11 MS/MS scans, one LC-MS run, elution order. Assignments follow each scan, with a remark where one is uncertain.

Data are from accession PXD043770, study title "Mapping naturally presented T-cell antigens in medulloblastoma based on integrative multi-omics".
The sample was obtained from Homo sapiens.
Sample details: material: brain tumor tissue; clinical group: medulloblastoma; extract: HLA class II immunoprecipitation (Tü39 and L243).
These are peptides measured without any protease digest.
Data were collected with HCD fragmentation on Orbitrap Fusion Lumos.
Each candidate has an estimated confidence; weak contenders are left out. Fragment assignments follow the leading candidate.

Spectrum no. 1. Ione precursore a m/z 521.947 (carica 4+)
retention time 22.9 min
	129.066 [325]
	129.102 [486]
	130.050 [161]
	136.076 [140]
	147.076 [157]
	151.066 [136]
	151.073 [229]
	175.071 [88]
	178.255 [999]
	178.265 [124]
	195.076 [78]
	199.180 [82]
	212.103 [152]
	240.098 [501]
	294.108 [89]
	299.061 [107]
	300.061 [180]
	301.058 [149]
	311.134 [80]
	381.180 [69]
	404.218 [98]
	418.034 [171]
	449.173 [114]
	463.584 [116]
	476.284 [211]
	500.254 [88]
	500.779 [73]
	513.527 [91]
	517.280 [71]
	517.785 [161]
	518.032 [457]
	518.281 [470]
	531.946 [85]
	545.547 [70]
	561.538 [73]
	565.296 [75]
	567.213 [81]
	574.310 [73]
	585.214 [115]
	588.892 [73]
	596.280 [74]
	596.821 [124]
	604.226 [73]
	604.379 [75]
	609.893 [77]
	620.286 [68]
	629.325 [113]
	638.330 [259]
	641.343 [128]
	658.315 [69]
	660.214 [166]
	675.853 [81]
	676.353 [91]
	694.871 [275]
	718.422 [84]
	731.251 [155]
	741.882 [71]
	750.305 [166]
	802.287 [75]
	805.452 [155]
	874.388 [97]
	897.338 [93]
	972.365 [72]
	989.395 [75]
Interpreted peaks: none made
Sequence: unassigned

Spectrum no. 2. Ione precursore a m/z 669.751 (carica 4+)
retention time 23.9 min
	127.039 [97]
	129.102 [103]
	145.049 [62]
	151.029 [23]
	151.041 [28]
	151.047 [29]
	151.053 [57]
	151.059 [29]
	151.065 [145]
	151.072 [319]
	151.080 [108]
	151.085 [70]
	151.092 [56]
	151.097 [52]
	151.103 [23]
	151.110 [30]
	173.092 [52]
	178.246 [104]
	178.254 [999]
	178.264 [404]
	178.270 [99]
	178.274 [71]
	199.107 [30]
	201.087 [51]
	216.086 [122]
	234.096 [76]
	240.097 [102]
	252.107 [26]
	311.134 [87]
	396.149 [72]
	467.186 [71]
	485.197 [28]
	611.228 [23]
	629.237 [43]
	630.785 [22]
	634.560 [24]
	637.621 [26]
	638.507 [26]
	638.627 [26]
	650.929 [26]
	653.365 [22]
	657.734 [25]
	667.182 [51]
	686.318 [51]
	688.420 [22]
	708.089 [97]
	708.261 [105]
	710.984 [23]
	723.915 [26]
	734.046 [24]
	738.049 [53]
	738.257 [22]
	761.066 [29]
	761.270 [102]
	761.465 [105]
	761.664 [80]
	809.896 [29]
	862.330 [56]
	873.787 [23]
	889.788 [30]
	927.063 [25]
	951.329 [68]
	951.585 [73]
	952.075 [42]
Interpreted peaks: none made
Sequence: not identified

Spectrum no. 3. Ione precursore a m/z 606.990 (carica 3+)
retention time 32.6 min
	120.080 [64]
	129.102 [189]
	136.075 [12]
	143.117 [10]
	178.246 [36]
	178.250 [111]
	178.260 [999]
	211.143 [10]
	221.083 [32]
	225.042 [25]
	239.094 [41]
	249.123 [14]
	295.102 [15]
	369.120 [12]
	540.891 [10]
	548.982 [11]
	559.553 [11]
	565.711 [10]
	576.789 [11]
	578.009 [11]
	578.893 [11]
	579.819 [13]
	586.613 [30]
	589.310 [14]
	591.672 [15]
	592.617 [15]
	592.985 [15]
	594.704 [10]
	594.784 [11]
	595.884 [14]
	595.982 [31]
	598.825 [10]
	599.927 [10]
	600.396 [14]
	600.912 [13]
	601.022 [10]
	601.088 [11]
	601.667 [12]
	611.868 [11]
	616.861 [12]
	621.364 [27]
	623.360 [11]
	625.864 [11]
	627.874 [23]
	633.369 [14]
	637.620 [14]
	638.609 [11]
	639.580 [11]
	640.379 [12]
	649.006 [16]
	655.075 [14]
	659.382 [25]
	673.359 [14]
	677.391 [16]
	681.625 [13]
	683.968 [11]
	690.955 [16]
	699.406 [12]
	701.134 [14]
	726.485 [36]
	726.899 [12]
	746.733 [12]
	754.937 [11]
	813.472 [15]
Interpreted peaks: none made
Sequence: no confident match

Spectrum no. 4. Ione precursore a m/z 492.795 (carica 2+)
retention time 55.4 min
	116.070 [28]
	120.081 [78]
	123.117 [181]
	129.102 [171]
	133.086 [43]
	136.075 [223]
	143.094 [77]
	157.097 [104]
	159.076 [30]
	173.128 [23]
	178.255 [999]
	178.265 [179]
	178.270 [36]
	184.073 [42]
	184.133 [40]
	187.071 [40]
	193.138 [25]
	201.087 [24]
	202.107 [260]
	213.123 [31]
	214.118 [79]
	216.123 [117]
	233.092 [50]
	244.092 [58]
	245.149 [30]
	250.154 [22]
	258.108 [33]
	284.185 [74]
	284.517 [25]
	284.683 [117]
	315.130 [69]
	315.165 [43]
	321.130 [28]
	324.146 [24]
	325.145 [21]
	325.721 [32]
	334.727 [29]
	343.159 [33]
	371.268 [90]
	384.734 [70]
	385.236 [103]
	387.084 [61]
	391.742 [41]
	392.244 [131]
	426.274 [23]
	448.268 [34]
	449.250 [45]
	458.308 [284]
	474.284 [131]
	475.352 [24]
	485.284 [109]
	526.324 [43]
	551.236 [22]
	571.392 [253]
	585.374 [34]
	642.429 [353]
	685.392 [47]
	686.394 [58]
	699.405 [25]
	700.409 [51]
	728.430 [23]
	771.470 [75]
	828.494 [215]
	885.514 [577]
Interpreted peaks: none made
Sequence: not identified

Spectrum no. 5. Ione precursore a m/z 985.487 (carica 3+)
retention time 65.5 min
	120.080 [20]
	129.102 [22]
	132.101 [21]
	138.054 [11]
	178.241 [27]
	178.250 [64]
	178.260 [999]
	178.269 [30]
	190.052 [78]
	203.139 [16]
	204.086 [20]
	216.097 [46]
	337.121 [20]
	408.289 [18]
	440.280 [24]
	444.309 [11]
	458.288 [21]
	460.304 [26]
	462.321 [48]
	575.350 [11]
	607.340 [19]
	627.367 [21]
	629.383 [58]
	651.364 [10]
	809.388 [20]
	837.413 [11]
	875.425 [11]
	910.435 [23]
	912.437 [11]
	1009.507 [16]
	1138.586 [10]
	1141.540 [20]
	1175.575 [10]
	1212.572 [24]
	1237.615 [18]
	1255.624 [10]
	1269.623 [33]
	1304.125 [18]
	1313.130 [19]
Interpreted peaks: none made
Sequence: unknown

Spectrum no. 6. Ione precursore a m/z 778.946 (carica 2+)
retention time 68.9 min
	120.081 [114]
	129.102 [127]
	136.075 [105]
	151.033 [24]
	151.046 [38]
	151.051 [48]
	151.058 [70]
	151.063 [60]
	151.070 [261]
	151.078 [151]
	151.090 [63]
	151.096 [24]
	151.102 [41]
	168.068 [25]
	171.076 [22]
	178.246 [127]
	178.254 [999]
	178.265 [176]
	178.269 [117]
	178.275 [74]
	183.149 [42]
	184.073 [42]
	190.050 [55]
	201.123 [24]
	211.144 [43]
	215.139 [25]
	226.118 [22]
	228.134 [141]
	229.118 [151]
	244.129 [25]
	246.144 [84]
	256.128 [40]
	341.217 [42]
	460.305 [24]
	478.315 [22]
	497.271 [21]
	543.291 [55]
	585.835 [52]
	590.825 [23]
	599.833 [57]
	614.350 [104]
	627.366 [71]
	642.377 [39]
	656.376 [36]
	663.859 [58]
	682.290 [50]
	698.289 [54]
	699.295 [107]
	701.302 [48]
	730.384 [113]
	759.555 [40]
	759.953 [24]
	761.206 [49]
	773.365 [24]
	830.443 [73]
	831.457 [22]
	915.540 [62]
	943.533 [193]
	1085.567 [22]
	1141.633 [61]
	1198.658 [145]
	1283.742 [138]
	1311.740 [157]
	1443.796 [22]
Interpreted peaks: 246.144 -> y2 | 614.350 -> y6 | 1443.796 -> y13 | 211.144 -> b2 | 642.377 -> b5 | 830.443 -> b7 | 943.533 -> b8 | 1141.633 -> b10 | 1198.658 -> b11 | 599.833 -> b11²⁺ | 1311.740 -> b12 | 656.376 -> b12²⁺ | 228.134 -> y2-H2O | 229.118 -> y2-NH3 | 341.217 -> y3-H2O | 590.825 -> b11-H2O²⁺ | 183.149 -> a2 | 915.540 -> a8 | 1283.742 -> a12 | 256.128 -> int(PTG) | 497.271 -> int(PTGIQ) | 120.081 -> imm(F)
Sequence: IPQFRSTLPTGIQV [0.98]
Theoretical neutral mass: 1555.8722 Da | Intensity explained: 33% | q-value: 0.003 | Protein: Protocadherin Fat 1 (FAT1, Q14517)

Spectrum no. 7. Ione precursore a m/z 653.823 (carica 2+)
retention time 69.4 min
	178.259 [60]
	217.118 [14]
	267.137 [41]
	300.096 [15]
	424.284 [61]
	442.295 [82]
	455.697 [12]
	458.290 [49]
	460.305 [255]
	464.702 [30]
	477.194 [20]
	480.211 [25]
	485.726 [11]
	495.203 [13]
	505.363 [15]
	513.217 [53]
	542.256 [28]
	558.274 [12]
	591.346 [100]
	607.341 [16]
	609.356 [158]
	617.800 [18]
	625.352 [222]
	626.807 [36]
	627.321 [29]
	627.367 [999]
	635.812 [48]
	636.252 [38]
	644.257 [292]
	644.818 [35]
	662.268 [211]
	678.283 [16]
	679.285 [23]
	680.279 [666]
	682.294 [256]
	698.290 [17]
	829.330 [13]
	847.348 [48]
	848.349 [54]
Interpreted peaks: none made
Sequence: no peptide assigned

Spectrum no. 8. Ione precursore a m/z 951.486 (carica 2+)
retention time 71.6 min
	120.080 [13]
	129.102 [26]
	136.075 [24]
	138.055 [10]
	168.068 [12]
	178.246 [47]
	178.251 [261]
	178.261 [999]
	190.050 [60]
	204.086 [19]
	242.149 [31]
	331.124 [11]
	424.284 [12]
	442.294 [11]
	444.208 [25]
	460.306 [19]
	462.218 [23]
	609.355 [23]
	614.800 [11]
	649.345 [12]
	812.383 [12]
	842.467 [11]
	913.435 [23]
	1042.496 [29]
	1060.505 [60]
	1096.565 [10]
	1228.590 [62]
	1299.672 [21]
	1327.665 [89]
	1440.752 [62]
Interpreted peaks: none made
Sequence: no reliable match

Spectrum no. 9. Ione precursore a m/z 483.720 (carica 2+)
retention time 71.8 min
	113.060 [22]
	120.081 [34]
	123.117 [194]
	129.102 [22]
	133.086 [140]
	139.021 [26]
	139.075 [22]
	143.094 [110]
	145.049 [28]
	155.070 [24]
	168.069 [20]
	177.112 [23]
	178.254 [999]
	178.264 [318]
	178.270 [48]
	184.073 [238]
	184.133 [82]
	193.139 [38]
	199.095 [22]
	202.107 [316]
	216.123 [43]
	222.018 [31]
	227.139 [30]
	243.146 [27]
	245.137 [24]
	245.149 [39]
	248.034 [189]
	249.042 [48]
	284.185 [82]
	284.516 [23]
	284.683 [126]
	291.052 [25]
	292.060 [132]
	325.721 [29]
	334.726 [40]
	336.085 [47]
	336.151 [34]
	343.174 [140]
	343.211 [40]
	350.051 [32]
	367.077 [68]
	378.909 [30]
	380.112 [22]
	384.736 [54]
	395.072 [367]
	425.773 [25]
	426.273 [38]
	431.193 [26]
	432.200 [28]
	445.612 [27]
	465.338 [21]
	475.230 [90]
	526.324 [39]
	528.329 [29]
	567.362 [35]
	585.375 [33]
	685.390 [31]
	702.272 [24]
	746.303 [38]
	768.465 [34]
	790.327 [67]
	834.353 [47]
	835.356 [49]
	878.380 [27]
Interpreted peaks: none made
Sequence: no reliable match

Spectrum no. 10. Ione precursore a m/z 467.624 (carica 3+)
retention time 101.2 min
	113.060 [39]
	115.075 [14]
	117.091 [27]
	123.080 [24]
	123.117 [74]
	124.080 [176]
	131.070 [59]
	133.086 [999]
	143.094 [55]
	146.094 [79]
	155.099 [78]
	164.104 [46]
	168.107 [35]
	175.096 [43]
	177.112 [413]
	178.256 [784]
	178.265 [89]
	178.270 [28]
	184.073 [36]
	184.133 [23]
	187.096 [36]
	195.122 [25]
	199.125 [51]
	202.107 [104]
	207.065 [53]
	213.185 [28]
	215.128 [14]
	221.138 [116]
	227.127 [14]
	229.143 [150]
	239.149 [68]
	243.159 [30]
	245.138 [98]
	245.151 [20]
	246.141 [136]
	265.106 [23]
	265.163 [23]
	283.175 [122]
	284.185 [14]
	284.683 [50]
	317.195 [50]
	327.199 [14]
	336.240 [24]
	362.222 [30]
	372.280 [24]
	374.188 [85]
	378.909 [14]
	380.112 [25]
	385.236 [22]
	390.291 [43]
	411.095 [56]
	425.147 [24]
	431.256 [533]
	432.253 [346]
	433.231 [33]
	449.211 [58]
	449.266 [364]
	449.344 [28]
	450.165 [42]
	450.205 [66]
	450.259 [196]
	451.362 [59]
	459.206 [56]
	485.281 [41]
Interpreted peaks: none made
Sequence: unidentified

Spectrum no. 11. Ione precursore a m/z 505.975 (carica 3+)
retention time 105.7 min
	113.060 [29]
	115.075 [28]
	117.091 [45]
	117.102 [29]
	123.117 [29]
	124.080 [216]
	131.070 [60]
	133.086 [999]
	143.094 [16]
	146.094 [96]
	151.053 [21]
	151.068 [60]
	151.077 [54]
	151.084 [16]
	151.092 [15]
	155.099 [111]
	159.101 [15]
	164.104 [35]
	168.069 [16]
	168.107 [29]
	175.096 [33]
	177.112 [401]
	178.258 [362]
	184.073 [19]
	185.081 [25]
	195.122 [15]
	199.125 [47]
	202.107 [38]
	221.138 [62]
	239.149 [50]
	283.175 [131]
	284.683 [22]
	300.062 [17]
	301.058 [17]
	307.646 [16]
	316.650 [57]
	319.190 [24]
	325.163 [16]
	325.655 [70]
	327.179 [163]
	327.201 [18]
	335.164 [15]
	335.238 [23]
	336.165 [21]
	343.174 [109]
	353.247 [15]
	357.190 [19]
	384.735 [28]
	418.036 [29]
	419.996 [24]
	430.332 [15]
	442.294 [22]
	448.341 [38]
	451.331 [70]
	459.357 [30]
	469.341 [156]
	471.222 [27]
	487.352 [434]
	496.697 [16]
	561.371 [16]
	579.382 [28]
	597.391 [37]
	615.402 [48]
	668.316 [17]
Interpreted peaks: none made
Sequence: unidentified